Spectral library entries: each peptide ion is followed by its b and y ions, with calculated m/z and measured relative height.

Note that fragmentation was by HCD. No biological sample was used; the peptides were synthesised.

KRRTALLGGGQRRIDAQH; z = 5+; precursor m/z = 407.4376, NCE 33
156.08[999] [y1]
221.16[57] [b3 2+]
242.83[16] [b6 3+]
271.68[21] [b4 2+]
280.52[6] [b7 3+]
284.14[12] [y2]
292.15[7] [y5 2+]
299.53[7] [b8 3+]
307.20[53] [b5 2+]
341.85[7] [y8 3+]
355.17[87] [y3]
360.86[5] [y9 3+]
363.74[325] [b6 2+]
370.20[11] [y6 2+]
420.28[58] [b7 2+]
432.27[43] [b12 3+]
436.57[147] [y12 3+]
448.79[118] [b8 2+]
470.20[46] [y4]
474.26[57] [y13 3+]
477.30[69] [b9 2+]
484.30[19] [b13 3+]
497.94[20] [y14 3+]
505.81[53] [b10 2+]
531.63[9] [y15 3+]
560.34[66] [b15 3+]
569.84[15] [b11 2+]
583.28[8] [y5]
584.02[76] [b16 3+]
597.81[79] [y11 2+]
654.35[47] [y12 2+]
710.89[15] [y13 2+]
746.41[7] [y14 2+]

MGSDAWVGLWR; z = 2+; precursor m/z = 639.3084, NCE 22
175.12[134] [y1]
189.07[148] [b2]
276.10[82] [b3]
361.20[266] [y2]
391.13[168] [b4]
462.17[248] [b5]
474.28[87] [y3]
531.30[999] [y4]
545.28[44] [y9 2+]
630.37[517] [y5]
648.24[267] [b6]
747.31[301] [b7]
816.45[745] [y6]
887.49[304] [y7]
917.42[118] [b9]
1002.52[213] [y8]
1089.55[206] [y9]
1103.50[81] [b10]
1146.57[348] [y10]

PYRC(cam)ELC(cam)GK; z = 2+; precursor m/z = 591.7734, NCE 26
147.11[425] [y1]
204.13[999] [y2]
364.16[722] [y3]
461.72[114] [y7 2+]
477.25[364] [y4]
490.21[137] [b7 2+]
543.25[169] [y8 2+]
706.30[576] [b5]
766.32[151] [y6]
819.38[925] [b6]
922.42[226] [y7]
979.41[697] [b7]
1036.43[501] [b8]

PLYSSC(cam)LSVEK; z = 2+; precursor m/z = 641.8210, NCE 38
147.11[264] [y1]
211.14[999] [b2]
276.16[228] [y2]
374.21[124] [b3]
375.22[205] [y3]
461.24[34] [b4]
462.26[493] [y4]
575.34[187] [y5]
708.30[32] [b6]
735.37[111] [y6]
822.40[212] [y7]
909.43[469] [y8]
1072.50[468] [y9]
1185.58[196] [y10]

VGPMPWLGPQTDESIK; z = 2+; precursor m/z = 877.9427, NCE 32
147.11[194] [y1]
254.15[743] [b3]
260.20[67] [y2]
347.23[66] [y3]
385.19[117] [b4]
476.27[98] [y4]
482.24[31] [b5]
591.30[64] [y5]
668.32[58] [b6]
685.85[630] [y12 2+]
692.35[91] [y6]
751.37[43] [y13 2+]
781.41[102] [b7]
799.90[58] [y14 2+]
828.41[105] [y15 2+]
917.46[355] [y8]
974.48[999] [y9]
1087.56[469] [y10]
1273.64[150] [y11]
1370.70[955] [y12]
1501.74[56] [y13]

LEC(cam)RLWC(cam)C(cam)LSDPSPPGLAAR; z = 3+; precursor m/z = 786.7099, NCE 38
175.12[134] [y1]
243.13[85] [b2]
246.16[18] [y2]
292.68[190] [y6 2+]
317.19[64] [y3]
341.21[416] [y7 2+]
430.28[21] [y4]
433.25[21] [y9 2+]
487.30[116] [y5]
509.73[29] [b7 2+]
559.27[123] [b4]
584.35[463] [y6]
589.75[23] [b8 2+]
672.35[99] [b5]
681.40[448] [y7]
768.44[135] [y8]
858.43[120] [b6]
865.49[999] [y9]
980.52[26] [y10]
1018.46[97] [b7]
1067.55[31] [y11]
1178.49[22] [b8]
1493.63[86] [b11]

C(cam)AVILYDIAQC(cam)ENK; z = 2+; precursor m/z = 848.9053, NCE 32
147.11[11] [y1]
232.08[547] [b2]
261.16[57] [y2]
331.14[999] [b3]
390.20[20] [y3]
444.23[174] [b4]
550.23[201] [y4]
557.31[39] [b5]
678.29[112] [y5]
720.37[6] [b6]
749.32[214] [y6]
835.40[13] [b7]
862.41[135] [y7]
977.44[194] [y8]
1140.50[314] [y9]
1253.58[277] [y10]
1366.67[163] [y11]
1465.74[48] [y12]

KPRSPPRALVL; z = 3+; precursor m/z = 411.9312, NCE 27
132.10[255] [y1]
231.17[27] [y2]
235.15[4] [b4 2+]
283.67[5] [b5 2+]
383.25[3] [y7 2+]
410.25[15] [b7 2+]
445.77[25] [b8 2+]
502.31[548] [b9 2+]
504.82[4] [y9 2+]
551.85[999] [b10 2+]
553.35[411] [y10 2+]
571.39[4] [y5]
668.45[15] [y6]
765.50[9] [y7]
852.53[6] [y8]

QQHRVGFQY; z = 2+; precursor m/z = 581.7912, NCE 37
182.08[405] [y1]
257.12[78] [b2]
310.14[78] [y2]
353.69[39] [b6 2+]
394.18[73] [b3]
427.23[305] [b7 2+]
453.73[39] [y7 2+]
491.25[260] [b8 2+]
550.28[119] [b4]
613.30[18] [y5]
649.35[39] [b5]
706.37[94] [b6]
769.40[378] [y6]
853.44[238] [b7]
906.46[999] [y7]
981.50[37] [b8]
1034.52[104] [y8]

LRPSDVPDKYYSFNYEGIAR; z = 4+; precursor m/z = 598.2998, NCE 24
175.12[44] [y1]
180.12[4] [y3 2+]
208.63[7] [y4 2+]
246.16[106] [y2]
270.19[82] [b2]
273.16[9] [y5 2+]
285.16[20] [b5 2+]
334.69[70] [b6 2+]
354.69[94] [y6 2+]
359.24[52] [y3]
383.22[11] [b7 2+]
411.71[40] [y7 2+]
416.26[999] [y4]
440.73[5] [b8 2+]
474.57[3] [b12 3+]
485.24[6] [y8 2+]
504.25[10] [y12 3+]
504.78[5] [b9 2+]
528.76[3] [y9 2+]
545.30[522] [y5]
561.61[12] [b14 3+]
569.30[313] [b5]
574.94[40] [y14 3+]
586.31[31] [b10 2+]
607.97[5] [y15 3+]
610.29[8] [y10 2+]
615.97[48] [b15 3+]
667.84[91] [b11 2+]
668.37[453] [b6]
677.99[7] [b17 3+]
708.37[295] [y6]
711.36[193] [b12 2+]
755.87[4] [y12 2+]
784.89[246] [b13 2+]
813.38[10] [y13 2+]
822.41[105] [y7]
841.91[485] [b14 2+]
861.91[72] [y14 2+]
880.45[26] [b8]
923.44[75] [b15 2+]
969.48[7] [y8]
987.97[4] [b16 2+]
1016.48[50] [b17 2+]
1056.51[5] [y9]
1171.61[4] [b10]
1219.57[4] [y10]

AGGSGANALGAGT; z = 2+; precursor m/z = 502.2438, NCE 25
120.07[889] [y1]
129.07[211] [b2]
177.09[999] [y2]
186.09[330] [b3]
273.12[331] [b4]
305.15[402] [y4]
330.14[137] [b5]
401.18[204] [b6]
418.23[280] [y5]
489.27[150] [y6]
515.22[124] [b7]
586.26[196] [b8]
603.31[121] [y7]
699.34[391] [b9]
756.36[306] [b10]
827.40[373] [b11]
884.42[202] [b12]

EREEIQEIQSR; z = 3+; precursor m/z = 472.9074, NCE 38
175.12[154] [y1]
195.61[5] [y3 2+]
252.15[15] [y4 2+]
262.15[168] [y2]
272.62[10] [b4 2+]
286.15[56] [b2]
390.21[452] [y3]
393.19[4] [b6 2+]
415.19[119] [b3]
457.71[6] [b7 2+]
503.29[391] [y4]
544.24[999] [b4]
632.34[477] [y5]
657.32[273] [b5]
760.39[105] [y6]
785.38[101] [b6]
914.42[98] [b7]
1027.51[3] [b8]

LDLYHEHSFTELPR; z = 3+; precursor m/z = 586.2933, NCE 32
175.12[106] [y1]
229.12[563] [b2]
272.17[254] [y2]
308.18[22] [y5 2+]
342.20[153] [b3]
385.26[349] [y3]
454.72[137] [b7 2+]
493.76[123] [y8 2+]
498.23[181] [b8 2+]
505.27[13] [b4]
514.30[325] [y4]
558.28[146] [y9 2+]
571.77[23] [b9 2+]
615.35[847] [y5]
622.29[19] [b10 2+]
626.81[927] [y10 2+]
642.32[48] [b5]
686.81[35] [b11 2+]
708.34[741] [y11 2+]
762.41[432] [y6]
764.88[614] [y12 2+]
771.37[84] [b6]
822.39[999] [y13 2+]
849.45[614] [y7]
908.43[63] [b7]
986.51[564] [y8]
995.46[35] [b8]
1115.55[340] [y9]
1252.61[79] [y10]
1372.62[27] [b11]

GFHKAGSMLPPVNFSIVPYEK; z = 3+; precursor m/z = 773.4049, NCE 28
147.11[51] [y1]
276.16[29] [y2]
342.16[25] [b3]
465.24[73] [b9 2+]
470.25[25] [b4]
513.76[136] [b10 2+]
536.27[279] [y4]
541.29[38] [b5]
562.29[61] [b11 2+]
598.31[22] [b6]
598.32[22] [y10 2+]
611.82[67] [b12 2+]
635.34[75] [y5]
646.85[24] [y11 2+]
668.85[57] [b13 2+]
695.37[999] [y12 2+]
742.38[63] [b14 2+]
748.42[35] [y6]
751.92[108] [y13 2+]
835.46[110] [y7]
842.44[39] [b16 2+]
929.47[441] [b9]
982.52[79] [y8]
1096.57[109] [y9]
1195.64[35] [y10]
1292.69[159] [y11]
1389.74[83] [y12]